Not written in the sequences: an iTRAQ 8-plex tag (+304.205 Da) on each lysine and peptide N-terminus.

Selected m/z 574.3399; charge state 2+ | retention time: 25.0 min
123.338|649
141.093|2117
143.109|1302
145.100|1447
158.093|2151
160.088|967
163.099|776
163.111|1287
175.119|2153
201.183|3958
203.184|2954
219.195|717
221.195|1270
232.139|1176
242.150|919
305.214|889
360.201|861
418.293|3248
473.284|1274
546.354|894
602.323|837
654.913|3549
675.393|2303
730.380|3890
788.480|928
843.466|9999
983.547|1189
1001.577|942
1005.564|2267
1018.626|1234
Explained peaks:
ion	m/z
y1 +R	175.119
y2 +G	232.139
y3 +Q	360.201
y4 +L	473.284
y5 +E	602.323
y6 +Q	730.380
b1 +L	418.293
b2 +Q	546.354
b3 +E	675.393
b4 +L	788.480
y1-NH3	158.093
intact tag	305.214
Sequences that fit:
  LQELQGR - weak, 60%
  LQEIQGR - weak, 40%
The sequence fits with Ile and with Leu.
Precursor neutral mass: 1146.665 Da

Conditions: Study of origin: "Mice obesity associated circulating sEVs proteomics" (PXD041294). The sample: organism: Mus musculus; strain: C57BL/6; material: circulating small extracellular vesicles from blood; extract: ultracentrifugation-purified small extracellular vesicles, tryptic peptides; diet: control diet and high fat diet samples mixed (iTRAQ). The protein sample was treated with trypsin for digestion. Instrument of acquisition: Q Exactive.